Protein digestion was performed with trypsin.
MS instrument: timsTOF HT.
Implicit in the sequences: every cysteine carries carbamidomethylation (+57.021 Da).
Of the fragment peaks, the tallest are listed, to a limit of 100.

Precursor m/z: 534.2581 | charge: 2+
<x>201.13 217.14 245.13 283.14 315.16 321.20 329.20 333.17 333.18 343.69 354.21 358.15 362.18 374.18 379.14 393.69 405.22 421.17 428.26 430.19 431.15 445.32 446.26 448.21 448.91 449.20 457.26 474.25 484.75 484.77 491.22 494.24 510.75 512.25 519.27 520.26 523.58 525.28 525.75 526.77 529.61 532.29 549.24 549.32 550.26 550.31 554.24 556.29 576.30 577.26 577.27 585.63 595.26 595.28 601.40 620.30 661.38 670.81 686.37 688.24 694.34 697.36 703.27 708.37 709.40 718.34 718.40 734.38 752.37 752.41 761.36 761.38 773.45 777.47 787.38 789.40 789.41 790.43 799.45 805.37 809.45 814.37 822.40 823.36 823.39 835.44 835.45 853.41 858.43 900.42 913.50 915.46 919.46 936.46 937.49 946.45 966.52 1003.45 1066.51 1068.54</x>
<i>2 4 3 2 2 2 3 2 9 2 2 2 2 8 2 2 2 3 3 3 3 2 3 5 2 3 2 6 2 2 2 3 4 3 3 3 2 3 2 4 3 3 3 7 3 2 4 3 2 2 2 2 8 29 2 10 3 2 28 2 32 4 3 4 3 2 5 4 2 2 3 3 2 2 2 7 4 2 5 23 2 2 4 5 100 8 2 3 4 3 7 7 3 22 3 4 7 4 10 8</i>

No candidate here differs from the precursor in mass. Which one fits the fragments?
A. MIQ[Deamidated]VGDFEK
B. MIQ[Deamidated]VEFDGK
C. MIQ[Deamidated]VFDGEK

It's C: MIQ[Deamidated]VFDGEK.

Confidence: secure
Fragment matches:
- a_2, 217.14
- b_2, 245.13
- y_3-H2O, 315.16
- y_3, 333.18
- b_3, 374.18
- y_4-H2O, 430.19
- y_4, 448.21
- p-NH3^2+, 525.75
- y_5-H2O, 577.26
- y_5, 595.28
- y_6, 694.34
- y_7-H2O, 805.37
- y_7, 823.39
- y_8, 936.46